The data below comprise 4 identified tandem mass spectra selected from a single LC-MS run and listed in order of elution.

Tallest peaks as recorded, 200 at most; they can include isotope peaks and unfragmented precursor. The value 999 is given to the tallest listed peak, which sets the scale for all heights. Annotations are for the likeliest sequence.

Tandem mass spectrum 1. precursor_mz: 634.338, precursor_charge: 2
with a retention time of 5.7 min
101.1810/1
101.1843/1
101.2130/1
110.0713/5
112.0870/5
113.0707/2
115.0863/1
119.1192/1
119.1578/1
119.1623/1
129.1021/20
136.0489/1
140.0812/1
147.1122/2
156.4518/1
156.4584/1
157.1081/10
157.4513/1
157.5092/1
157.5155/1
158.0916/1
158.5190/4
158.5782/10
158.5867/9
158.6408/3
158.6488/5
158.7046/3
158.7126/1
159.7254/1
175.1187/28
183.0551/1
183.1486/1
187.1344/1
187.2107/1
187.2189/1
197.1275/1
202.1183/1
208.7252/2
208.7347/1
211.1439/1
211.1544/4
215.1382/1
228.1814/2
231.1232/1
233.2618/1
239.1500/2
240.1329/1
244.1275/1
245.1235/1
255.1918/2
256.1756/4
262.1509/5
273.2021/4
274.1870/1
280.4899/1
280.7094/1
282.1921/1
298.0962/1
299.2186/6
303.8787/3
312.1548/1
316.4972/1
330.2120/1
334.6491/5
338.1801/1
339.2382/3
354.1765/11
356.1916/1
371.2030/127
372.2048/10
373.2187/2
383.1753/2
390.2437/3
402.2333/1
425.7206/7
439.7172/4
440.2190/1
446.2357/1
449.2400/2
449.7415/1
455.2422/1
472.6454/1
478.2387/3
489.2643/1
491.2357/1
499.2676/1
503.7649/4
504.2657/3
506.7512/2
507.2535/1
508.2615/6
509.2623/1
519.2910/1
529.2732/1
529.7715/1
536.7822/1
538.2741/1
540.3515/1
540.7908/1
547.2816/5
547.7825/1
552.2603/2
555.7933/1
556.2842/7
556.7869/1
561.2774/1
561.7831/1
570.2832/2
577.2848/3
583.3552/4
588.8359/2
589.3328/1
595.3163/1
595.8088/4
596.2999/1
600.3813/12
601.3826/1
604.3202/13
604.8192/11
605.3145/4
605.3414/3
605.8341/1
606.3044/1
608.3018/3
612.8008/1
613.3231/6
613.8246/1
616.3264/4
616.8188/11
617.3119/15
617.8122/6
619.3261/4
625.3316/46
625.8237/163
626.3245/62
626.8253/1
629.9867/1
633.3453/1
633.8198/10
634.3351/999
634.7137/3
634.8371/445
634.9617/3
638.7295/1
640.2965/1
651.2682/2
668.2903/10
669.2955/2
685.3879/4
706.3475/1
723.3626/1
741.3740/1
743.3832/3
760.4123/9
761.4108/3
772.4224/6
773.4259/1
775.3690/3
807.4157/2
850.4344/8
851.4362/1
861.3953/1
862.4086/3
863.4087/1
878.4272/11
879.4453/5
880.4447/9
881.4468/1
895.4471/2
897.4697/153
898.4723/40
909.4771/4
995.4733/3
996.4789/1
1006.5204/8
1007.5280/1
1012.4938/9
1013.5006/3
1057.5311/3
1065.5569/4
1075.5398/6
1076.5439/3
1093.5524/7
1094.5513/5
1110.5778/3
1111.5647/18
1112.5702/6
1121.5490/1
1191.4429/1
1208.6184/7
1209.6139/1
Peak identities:
175.1187,y1 +R
262.1509,y2 +S
390.2437,y3 +K
600.3813,y5 +PI
760.4123,y6 +C(cam)
897.4697,y7 +H
449.2400,y7^2+
1012.4938,y8 +D
506.7512,y8^2+
1111.5647,y9 +V
556.2842,y9^2+
256.1756,b2 +RV
371.2030,b3 +D
508.2615,b4 +H
668.2903,b5 +C(cam)
334.6491,b5^2+
383.1753,b6^2+ +P
878.4272,b7 +I
439.7172,b7^2+
1006.5204,b8 +K
503.7649,b8^2+
1093.5524,b9 +S
547.2816,b9^2+
157.1081,y1-18
158.0916,y1-17
245.1235,y2-17
373.2187,y3-17
583.3552,y5-17
743.3832,y6-17
880.4447,y7-17
995.4733,y8-17
239.1500,b2-17
354.1765,b3-17
491.2357,b4-17
651.2682,b5-17
861.3953,b7-17
1075.5398,b9-18
538.2741,b9-18^2+
228.1814,a2
640.2965,a5
850.4344,a7
1065.5569,a9
625.3316,parent-18^2+
625.8237,parent-17^2+
634.3351,parent^2+
183.1486,int(PI-28)
211.1439,int(PI)
298.0962,int(HC(cam))
339.2382,int(PIK)
499.2676,int(C(cam)PIK)
110.0713,Imm-H
112.0870,Imm-R-17
372.2048,b3 M+1
440.2190,b7^2+ M+1
449.7415,y7^2+ M+1
504.2657,b8^2+ M+1
507.2535,y8^2+ M+1
509.2623,b4 M+1
547.7825,b9^2+ M+1
556.7869,y9^2+ M+1
601.3826,y5 M+1
626.3245,parent-17^2+ M+1
626.8253,parent-17^2+ M+2
634.8371,parent^2+ M+1
669.2955,b5 M+1
761.4108,y6 M+1
851.4362,a7 M+1
881.4468,y7-17 M+1
898.4723,y7 M+1
996.4789,y8-17 M+1
1007.5280,b8 M+1
1013.5006,y8 M+1
1076.5439,b9-18 M+1
1094.5513,b9 M+1
1112.5702,y9 M+1
Leading candidate: RVDHC(cam)PIKSR (0.99)
Matched intensity: 88%
Protein: Peptidyl-prolyl cis-trans isomerase FKBP2 (FKBP2, P26885)
Taxon: Homo sapiens

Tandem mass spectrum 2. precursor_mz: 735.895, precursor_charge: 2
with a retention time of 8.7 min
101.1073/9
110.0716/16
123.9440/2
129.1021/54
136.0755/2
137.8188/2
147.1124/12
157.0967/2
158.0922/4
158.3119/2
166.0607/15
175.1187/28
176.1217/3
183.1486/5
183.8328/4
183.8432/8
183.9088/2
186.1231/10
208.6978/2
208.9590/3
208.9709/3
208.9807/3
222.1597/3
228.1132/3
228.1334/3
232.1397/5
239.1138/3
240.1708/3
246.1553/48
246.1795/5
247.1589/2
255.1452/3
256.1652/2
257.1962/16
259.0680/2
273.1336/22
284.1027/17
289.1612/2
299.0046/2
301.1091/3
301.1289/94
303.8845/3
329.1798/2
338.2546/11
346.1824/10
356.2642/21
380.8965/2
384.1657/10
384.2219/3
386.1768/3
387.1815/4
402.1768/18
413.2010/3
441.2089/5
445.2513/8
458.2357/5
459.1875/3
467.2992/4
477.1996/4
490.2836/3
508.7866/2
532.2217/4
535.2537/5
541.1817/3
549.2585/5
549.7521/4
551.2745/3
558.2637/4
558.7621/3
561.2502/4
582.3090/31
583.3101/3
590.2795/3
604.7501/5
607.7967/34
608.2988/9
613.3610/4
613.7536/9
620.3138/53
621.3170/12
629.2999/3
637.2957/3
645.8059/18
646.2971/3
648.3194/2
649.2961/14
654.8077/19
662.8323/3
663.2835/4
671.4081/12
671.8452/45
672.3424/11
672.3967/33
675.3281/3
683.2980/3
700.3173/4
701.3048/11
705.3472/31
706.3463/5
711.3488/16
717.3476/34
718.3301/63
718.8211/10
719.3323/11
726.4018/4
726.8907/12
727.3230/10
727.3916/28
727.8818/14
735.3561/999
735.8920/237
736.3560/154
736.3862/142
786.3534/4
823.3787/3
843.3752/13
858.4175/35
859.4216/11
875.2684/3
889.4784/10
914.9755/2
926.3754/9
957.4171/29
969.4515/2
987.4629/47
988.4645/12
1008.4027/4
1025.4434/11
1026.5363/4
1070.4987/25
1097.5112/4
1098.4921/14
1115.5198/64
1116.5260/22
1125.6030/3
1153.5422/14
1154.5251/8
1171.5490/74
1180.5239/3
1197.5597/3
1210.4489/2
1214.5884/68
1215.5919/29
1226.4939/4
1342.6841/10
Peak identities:
175.1187,y1 +R
232.1397,y2 +G
346.1824,y3 +N
445.2513,y4 +V
582.3090,y5 +H
711.3488,y6 +E
858.4175,y7 +F
987.4629,y8 +E
1115.5198,y9 +Q
558.2637,y9^2+
1214.5884,y10 +V
607.7967,y10^2+
1342.6841,y11 +K
671.8452,y11^2+
257.1962,b2 +KK
356.2642,b3 +V
613.3610,b5 +QE
889.4784,b7 +FE
1026.5363,b8 +H
1125.6030,b9 +V
158.0922,y1-17
969.4515,y8-18
1097.5112,y9-18
1098.4921,y9-17
549.2585,y9-18^2+
549.7521,y9-17^2+
1197.5597,y10-17
240.1708,b2-17
338.2546,b3-18
467.2992,b4-17
101.1073,a1
726.8907,parent-18^2+
735.8920,parent^2+
110.0716,Imm-H
176.1217,y1 M+1
558.7621,y9^2+ M+1
583.3101,y5 M+1
608.2988,y10^2+ M+1
672.3424,y11^2+ M+1
859.4216,y7 M+1
988.4645,y8 M+1
1116.5260,y9 M+1
1215.5919,y10 M+1
Leading candidate: KKVQEFEHVNGR (0.99)
Matched intensity: 27%
Protein: Chromodomain-helicase-DNA-binding protein 4 (CHD4, Q14839)
Taxon: Homo sapiens

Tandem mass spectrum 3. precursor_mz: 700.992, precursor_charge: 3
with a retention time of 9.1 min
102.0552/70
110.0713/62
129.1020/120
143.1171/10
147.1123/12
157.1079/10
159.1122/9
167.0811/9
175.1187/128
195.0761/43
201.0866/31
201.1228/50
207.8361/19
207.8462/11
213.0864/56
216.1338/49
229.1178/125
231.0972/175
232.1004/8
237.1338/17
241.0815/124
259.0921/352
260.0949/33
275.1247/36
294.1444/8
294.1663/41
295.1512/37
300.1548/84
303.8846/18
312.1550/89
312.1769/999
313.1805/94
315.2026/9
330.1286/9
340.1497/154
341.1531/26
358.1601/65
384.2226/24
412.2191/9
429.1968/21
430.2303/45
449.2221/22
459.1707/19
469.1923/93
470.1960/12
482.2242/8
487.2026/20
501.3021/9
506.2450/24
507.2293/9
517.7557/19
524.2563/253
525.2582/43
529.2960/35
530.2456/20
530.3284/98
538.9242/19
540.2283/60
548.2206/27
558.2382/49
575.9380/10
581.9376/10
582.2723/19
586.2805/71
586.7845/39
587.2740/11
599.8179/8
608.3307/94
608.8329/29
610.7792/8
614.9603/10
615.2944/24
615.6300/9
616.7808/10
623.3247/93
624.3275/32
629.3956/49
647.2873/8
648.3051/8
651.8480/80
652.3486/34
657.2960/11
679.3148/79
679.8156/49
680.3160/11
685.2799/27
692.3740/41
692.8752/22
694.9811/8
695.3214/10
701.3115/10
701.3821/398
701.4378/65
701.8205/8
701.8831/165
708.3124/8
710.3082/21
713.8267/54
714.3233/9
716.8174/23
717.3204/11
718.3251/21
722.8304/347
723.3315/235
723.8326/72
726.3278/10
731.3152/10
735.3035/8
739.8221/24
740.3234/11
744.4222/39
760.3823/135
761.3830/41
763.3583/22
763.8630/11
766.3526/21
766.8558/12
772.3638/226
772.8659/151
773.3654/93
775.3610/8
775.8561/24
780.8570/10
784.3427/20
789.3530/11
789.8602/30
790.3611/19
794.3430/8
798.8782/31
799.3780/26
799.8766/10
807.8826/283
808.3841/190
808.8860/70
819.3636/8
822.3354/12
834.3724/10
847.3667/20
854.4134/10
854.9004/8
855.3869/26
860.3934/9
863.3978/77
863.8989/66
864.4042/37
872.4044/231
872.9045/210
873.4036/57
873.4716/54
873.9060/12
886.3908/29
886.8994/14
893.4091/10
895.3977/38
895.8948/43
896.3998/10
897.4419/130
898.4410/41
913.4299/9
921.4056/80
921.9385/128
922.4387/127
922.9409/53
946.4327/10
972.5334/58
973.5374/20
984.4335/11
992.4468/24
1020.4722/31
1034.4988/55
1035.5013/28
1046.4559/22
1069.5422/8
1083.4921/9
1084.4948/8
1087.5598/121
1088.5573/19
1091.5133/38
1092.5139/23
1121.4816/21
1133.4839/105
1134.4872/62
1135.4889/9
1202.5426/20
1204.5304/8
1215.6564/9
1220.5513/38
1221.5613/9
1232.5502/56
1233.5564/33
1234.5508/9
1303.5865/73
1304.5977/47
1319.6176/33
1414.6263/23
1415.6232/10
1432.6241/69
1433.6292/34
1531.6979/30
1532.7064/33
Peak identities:
175.1187,y1 +R
312.1769,y2 +H
524.2563,y4 +PD
623.3247,y5 +V
760.3823,y6 +H
897.4419,y7 +H
449.2221,y7^2+
1034.4988,y8 +H
517.7557,y8^2+
586.2805,y9^2+ +H
679.3148,y11^2+ +GE
722.8304,y12^2+ +S
772.3638,y13^2+ +V
807.8826,y14^2+ +A
872.4044,y15^2+ +E
581.9376,y15^3+
921.9385,y16^2+ +V
614.9603,y16^3+
259.0921,b2 +EE
358.1601,b3 +V
487.2026,b4 +E
558.2382,b5 +A
1204.5304,b11
739.8221,b13^2+ +HH
789.3530,b14^2+ +V
895.3977,b16^2+ +PD
157.1079,y1-18
294.1663,y2-18
295.1512,y2-17
506.2450,y4-18
507.2293,y4-17
713.8267,y12-18^2+
763.3583,y13-18^2+
798.8782,y14-18^2+
863.3978,y15-18^2+
913.4299,y16-17^2+
241.0815,b2-18
340.1497,b3-18
469.1923,b4-18
540.2283,b5-18
726.3278,b7-18
886.3908,b16-18^2+
102.0552,a1
231.0972,a2
530.2456,a5
694.9811,parent-18^3+
201.0866,int(EA)
201.1228,int(EV-28)
213.0864,int(PD)
229.1178,int(EV)
237.1338,int(HV)
275.1247,int(HH)
300.1548,int(VEA)
312.1550,int(VPD)
429.1968,int(EVEA)
110.0713,Imm-H
232.1004,a2 M+1
260.0949,b2 M+1
313.1805,y2 M+1
341.1531,b3-18 M+1
470.1960,b4-18 M+1
525.2582,y4 M+1
582.2723,y15^3+ M+1
586.7845,y9^2+ M+1
624.3275,y5 M+1
679.8156,y11^2+ M+1
680.3160,y11^2+ M+2
695.3214,parent-18^3+ M+1
714.3233,y12-18^2+ M+1
723.3315,y12^2+ M+1
723.8326,y12^2+ M+2
740.3234,b13^2+ M+1
761.3830,y6 M+1
763.8630,y13-18^2+ M+1
772.8659,y13^2+ M+1
773.3654,y13^2+ M+2
799.3780,y14-18^2+ M+1
799.8766,y14-18^2+ M+2
808.3841,y14^2+ M+1
808.8860,y14^2+ M+2
863.8989,y15-18^2+ M+1
864.4042,y15-18^2+ M+2
872.9045,y15^2+ M+1
873.4036,y15^2+ M+2
873.9060,y15^2+ M+3
886.8994,b16-18^2+ M+1
895.8948,b16^2+ M+1
896.3998,b16^2+ M+2
898.4410,y7 M+1
922.4387,y16^2+ M+1
922.9409,y16^2+ M+2
1035.5013,y8 M+1
Leading candidate: EEVEAVSGEHHHHVPDHR (0.99)
Matched intensity: 68%
Protein: Sarcoplasmic reticulum histidine-rich calcium-binding protein (HRC, P23327)
Taxon: Homo sapiens

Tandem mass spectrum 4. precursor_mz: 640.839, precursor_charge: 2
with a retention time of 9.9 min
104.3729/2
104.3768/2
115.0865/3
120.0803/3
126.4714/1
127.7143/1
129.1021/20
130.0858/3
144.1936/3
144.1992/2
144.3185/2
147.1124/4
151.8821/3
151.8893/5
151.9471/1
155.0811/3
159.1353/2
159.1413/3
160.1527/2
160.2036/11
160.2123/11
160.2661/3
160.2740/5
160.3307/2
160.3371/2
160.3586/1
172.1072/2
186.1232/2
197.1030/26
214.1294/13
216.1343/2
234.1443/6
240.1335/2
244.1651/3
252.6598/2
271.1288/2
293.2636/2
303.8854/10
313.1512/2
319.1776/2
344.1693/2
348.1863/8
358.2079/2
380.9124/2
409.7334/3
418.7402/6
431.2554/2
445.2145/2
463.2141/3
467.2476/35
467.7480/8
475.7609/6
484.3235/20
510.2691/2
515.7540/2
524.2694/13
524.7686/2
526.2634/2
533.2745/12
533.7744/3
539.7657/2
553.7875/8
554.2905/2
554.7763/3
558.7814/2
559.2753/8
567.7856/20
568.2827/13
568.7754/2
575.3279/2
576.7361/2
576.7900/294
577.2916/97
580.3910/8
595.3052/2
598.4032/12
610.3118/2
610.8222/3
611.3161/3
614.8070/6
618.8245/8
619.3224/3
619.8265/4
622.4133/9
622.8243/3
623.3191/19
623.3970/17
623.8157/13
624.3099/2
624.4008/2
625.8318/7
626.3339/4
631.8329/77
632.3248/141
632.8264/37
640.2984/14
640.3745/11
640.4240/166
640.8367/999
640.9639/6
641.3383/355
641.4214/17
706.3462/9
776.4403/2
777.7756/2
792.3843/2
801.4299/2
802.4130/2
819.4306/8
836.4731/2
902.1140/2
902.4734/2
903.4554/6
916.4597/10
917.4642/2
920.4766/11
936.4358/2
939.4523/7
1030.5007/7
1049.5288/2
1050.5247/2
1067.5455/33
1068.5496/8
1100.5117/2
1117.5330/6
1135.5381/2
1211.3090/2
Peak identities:
147.1124,y1 +K
234.1443,y2 +S
348.1863,y3 +N
463.2141,y4 +D
706.3462,y6 +SR
819.4306,y7 +I
920.4766,y8 +T
1067.5455,y9 +F
214.1294,b2 +GR
575.3279,b5 +FTI
409.7334,b7^2+ +SR
467.2476,b8^2+ +D
524.2694,b9^2+ +N
567.7856,b10^2+ +S
129.1021,y1-18
130.0858,y1-17
216.1343,y2-18
902.4734,y8-18
903.4554,y8-17
1049.5288,y9-18
1050.5247,y9-17
197.1030,b2-17
344.1693,b3-17
445.2145,b4-17
801.4299,b7-17
916.4597,b8-17
1030.5007,b9-17
515.7540,b9-17^2+
1117.5330,b10-17
558.7814,b10-18^2+
559.2753,b10-17^2+
631.8329,parent-18^2+
632.3248,parent-17^2+
640.8367,parent^2+
120.0803,Imm-F
467.7480,b8^2+ M+1
524.7686,b9^2+ M+1
568.2827,b10^2+ M+1
632.8264,parent-17^2+ M+1
641.3383,parent^2+ M+1
917.4642,b8-17 M+1
1068.5496,y9 M+1
Leading candidate: GRFTISRDNSK (0.99)
Matched intensity: 67%

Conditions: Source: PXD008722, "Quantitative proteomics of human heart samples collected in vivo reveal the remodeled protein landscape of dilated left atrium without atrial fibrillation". Sampled organism(s): Homo sapiens. Sample details: material: right atrium biopsy; clinical group: mitral valve regurgitation; fraction: 9. Protein cleavage by trypsin. The mass spectrometer used was Q Exactive, with HCD as the fragmentation method.